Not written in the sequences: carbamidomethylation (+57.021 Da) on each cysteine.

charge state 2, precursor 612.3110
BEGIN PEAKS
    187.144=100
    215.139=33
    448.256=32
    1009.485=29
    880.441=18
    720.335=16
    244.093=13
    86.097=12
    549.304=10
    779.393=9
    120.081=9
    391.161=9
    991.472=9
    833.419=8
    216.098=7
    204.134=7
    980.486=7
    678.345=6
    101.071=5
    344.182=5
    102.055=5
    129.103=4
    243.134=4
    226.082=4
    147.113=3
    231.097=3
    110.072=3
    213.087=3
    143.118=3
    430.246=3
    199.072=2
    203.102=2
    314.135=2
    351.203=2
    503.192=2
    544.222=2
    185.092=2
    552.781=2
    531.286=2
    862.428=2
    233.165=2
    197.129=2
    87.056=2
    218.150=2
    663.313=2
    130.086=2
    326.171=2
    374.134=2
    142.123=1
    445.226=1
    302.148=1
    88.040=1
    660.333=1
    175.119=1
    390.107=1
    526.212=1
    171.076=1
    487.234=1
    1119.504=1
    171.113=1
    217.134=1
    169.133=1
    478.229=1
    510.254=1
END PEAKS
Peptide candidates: {"TLETTETPFGK": "99%"}
Mods: none
Molecular formula: C54H86N12O20
Calculated mass: 1222.6081 Da
Error: -0.6 ppm
Matched intensity: 75%
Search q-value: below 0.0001
Source protein: Uncharacterized protein (EHO51_10175, A0A3G8M7J3)
Order taken from the database: T1-L2
Fragment ions:
- L/I immonium, 86.097
- E immonium, 102.055
- F immonium, 120.081
- y1-H2O, 129.103
- y1-NH3, 130.086
- y1, 147.113
- internal TT-H2O, 185.092
- a2, 187.144
- b2-H2O, 197.129
- internal TT, 203.102
- y2, 204.134
- internal ET-H2O, 213.087
- b2, 215.139
- internal ET, 231.097
- internal LE, 243.134
- internal PFG, 302.148
- b3-H2O, 326.171
- b3, 344.182
- y3, 351.203
- y4-H2O, 430.246
- b4, 445.226
- y4, 448.256
- y5, 549.304
- y10-H2O 2+, 552.781
- y6-H2O, 660.333
- y6, 678.345
- y7, 779.393
- y8-H2O, 862.428
- y8, 880.441
- y9-H2O, 991.472
- y9, 1009.485
Apparently also in the isolation window: NEFIGGCDIAK [z=2] - y2 218.150, b2 244.093, b3 391.161, y6 663.313, y7 720.335, y8 833.419, y9 980.486

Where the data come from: Taxonomy: Methylocystis hydrogenophila. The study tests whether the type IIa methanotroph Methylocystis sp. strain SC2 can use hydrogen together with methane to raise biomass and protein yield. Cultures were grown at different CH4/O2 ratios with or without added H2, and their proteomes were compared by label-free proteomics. Conditions of this sample: strain: SC2; material: cells. Cleavage enzyme: trypsin. For these measurements the instrument was Q Exactive.